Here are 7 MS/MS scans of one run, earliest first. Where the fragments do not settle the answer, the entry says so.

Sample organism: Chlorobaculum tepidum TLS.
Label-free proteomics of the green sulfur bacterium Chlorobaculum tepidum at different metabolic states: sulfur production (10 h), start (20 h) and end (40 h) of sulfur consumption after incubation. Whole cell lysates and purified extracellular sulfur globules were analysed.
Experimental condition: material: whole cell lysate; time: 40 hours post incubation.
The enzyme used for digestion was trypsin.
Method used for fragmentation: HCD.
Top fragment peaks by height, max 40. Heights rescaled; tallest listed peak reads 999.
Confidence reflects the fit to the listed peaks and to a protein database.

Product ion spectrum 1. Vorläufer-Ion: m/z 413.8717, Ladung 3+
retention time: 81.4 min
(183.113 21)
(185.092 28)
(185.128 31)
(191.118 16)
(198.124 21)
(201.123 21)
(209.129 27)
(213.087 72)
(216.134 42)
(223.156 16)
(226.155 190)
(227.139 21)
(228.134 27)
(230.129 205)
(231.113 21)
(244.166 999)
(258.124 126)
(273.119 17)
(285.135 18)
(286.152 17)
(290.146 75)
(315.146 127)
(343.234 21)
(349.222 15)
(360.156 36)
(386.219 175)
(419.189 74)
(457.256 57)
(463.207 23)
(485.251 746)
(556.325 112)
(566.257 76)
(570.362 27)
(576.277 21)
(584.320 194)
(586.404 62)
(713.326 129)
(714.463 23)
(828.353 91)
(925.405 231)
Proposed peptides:
1. VSKPDFFEDR, probability 99%
Elemental formula: C56H82N14O18
Measured neutral mass: 1238.593 Da
Fragment assignments: y2-17 273.119 | y2 290.146 | y3 419.189 | y7(2+) 463.207 | y4 566.257 | y5 713.326 | y6 828.353 | y7 925.405

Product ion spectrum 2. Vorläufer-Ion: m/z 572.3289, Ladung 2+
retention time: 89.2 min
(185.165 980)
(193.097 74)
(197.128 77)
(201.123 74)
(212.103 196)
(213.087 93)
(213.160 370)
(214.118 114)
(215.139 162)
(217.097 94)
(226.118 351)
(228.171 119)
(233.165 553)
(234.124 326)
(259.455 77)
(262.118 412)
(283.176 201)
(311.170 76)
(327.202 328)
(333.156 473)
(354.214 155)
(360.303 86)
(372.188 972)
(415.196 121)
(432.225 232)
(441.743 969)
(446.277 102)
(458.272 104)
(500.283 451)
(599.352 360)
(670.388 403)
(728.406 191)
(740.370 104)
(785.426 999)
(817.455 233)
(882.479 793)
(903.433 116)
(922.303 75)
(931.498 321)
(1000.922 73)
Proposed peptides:
1. LVNFAVKPQQ, probability 99%
Elemental formula: C53H86N14O14
Measured neutral mass: 1142.643 Da
Fragment assignments: a2 185.165 | b2 213.160 | b3 327.202 | int. NFA 333.156 | int. KPQ 354.214 | y3 372.188 | int. VNFA 432.225 | int. FAVK 446.277 | y4 500.283 | y5 599.352 | y6 670.388 | y7 817.455 | y8 931.498
Apparently also in the isolation window: FIPGGVNSPVR/2 at m/z 571.82, with y4 458.272 | y7 728.406 | y8 785.426 | y9 882.479

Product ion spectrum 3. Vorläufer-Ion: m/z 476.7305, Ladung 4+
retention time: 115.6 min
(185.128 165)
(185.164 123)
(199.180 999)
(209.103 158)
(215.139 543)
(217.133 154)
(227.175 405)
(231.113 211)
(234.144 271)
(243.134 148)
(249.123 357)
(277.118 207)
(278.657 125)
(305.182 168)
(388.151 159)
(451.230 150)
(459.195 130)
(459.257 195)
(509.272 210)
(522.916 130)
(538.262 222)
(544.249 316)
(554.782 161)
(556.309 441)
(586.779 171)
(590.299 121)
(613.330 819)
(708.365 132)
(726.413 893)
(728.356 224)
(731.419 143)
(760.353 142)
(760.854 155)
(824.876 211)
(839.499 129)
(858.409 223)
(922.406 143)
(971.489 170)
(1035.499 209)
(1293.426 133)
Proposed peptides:
1. AALEFEAHLM[+15.9949]EHGFGTK, probability 90%
Elemental formula: C85H126N22O26S
Measured neutral mass: 1902.893 Da
Fragment assignments: y3 305.182 | y5 509.272 | y10-64(2+) 554.782 | y10(2+) 586.779 | y13-64(2+) 728.356 | y13(2+) 760.353 | y13(2+) 13C 760.854 | y14(2+) 824.876 | y8-64 858.409 | y8 922.406 | y9-64 971.489 | y9 1035.499

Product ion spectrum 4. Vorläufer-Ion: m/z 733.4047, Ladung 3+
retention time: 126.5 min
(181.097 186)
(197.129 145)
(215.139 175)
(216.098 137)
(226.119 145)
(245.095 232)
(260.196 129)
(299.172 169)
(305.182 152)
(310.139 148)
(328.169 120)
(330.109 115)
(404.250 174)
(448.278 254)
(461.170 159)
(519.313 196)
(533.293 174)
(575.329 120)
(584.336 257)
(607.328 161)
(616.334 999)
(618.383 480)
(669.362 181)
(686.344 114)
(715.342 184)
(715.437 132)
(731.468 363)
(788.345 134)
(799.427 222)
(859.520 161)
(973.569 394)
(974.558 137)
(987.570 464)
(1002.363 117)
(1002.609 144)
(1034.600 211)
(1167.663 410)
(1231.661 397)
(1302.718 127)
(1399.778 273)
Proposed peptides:
1. VAQATSQLPTEVNQIGISTIK, probability 99%
Elemental formula: C95H164N26O33
Measured neutral mass: 2197.192 Da
Fragment assignments: y2 260.196 | b3 299.172 | y4 448.278 | y6 618.383 | b7 686.344 | y7 731.468 | b8 799.427 | y8 859.520 | y9 973.569 | y12 1302.718 | y13 1399.778

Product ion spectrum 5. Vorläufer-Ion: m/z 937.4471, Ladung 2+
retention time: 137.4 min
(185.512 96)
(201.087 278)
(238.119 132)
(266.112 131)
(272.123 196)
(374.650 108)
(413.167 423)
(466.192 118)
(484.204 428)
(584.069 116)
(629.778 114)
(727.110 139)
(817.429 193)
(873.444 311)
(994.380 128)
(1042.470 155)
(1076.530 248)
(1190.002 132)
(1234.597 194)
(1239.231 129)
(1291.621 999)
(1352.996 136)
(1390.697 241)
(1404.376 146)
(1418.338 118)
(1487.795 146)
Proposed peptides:
1. [-17.0265]-QTAEAVGSAMQSAFLHSR, probability 90%
Elemental formula: C79H124N24O27S
Measured neutral mass: 1872.880 Da
Fragment assignments: int. AE 201.087 | b3-18 266.112 | int. AEA 272.123 | b4 413.167 | b5-18 466.192 | b5 484.204 | y7 817.429 | y9 1076.530 | y11 1234.597 | y12 1291.621 | y13 1390.697

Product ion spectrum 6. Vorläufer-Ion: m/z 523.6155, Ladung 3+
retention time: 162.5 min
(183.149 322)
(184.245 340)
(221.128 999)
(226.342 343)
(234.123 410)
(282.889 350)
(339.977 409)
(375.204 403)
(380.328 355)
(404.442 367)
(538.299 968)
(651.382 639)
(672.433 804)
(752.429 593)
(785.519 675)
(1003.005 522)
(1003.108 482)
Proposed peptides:
1. TFEPSIAATLSYLR, probability 60%
Measured neutral mass: 1567.825 Da
Fragment assignments: a2 221.128 | y4 538.299 | y5 651.382 | y6 752.429

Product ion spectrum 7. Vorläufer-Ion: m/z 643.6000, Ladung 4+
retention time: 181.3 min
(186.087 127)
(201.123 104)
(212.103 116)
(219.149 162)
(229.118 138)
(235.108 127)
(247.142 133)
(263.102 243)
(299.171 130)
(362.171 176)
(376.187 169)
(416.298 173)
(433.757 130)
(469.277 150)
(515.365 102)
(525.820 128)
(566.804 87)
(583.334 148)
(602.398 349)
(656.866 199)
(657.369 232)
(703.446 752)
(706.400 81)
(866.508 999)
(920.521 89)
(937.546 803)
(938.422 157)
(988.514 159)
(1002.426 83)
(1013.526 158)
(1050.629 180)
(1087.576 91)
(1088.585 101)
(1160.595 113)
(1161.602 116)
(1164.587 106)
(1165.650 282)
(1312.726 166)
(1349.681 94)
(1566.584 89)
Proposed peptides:
1. TAGQLLKDEGFVFDLAYTSVLKR, probability 99%
Elemental formula: C118H187N29O35
Measured neutral mass: 2570.371 Da
Fragment assignments: int. GQ 186.087 | int. DL-28 201.123 | b3-18 212.103 | int. FV-28 219.149 | int. DL 229.118 | int. AY 235.108 | int. FV 247.142 | int. FD 263.102 | int. GQL 299.171 | int. VFD 362.171 | int. FDL 376.187 | y3 416.298 | y7(2+) 433.757 | y8(2+) 469.277 | y4 515.365 | y9(2+) 525.820 | y10(2+) 583.334 | y5 602.398 | y11(2+) 656.866 | y11(2+) 13C 657.369 | y6 703.446 | y12(2+) 706.400 | y7 866.508 | y8-17 920.521 | y8 937.546 | b10 1013.526 | y9 1050.629 | b11 1160.595 | b11 13C 1161.602 | y10 1165.650 | y11 1312.726